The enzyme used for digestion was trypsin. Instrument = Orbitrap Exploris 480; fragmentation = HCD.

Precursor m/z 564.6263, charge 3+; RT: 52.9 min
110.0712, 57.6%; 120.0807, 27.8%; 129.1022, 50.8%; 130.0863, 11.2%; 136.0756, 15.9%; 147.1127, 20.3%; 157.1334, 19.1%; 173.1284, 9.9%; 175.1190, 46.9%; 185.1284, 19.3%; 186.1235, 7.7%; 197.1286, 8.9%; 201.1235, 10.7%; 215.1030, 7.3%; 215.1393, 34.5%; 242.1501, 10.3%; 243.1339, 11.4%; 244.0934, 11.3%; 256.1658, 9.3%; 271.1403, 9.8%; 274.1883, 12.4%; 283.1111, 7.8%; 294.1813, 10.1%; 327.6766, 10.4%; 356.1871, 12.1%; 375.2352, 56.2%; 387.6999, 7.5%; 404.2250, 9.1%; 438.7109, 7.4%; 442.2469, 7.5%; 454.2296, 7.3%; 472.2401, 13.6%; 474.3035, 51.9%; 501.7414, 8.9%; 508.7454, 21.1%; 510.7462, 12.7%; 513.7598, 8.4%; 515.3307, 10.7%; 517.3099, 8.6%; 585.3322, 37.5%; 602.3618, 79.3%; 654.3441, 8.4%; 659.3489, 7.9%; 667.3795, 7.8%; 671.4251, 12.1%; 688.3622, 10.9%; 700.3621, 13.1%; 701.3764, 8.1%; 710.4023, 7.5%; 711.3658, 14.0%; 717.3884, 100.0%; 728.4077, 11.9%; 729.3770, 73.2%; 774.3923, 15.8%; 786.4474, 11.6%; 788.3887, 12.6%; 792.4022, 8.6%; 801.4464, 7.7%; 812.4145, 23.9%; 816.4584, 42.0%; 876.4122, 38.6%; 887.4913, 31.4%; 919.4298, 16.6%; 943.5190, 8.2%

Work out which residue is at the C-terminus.
Arginine, symbol R.

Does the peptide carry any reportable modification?
Yes. Modification list: oxidation on M8.

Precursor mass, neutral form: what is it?
M = (m/z − 1.00728) × 3 = 1690.857 Da.

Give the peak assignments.
173.13 -> int LS-CO, 175.12 -> y1, 201.12 -> int LS, 215.10 -> int VD, 244.09 -> int DQ, 274.19 -> y2, 327.68 -> b6-H2O++, 356.19 -> b7-H2O++, 375.24 -> y3, 438.71 -> b8++, 454.23 -> b4-H2O, 472.24 -> b4, 474.30 -> y4, 602.36 -> y5, 654.34 -> b6-H2O, 700.36 -> y6-NH3, 711.37 -> b7-H2O, 717.39 -> y6, 729.38 -> b7, 812.41 -> b8-CH4SO, 816.46 -> y7, 876.41 -> b8

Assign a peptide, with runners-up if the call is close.
KLDDLSGM(ox)VDQVTVR
Confidence in the match: secure

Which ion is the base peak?
The peak at m/z 717.3884 comes from y6, that is, the last 6 residues (DQVTVR), charge 1+.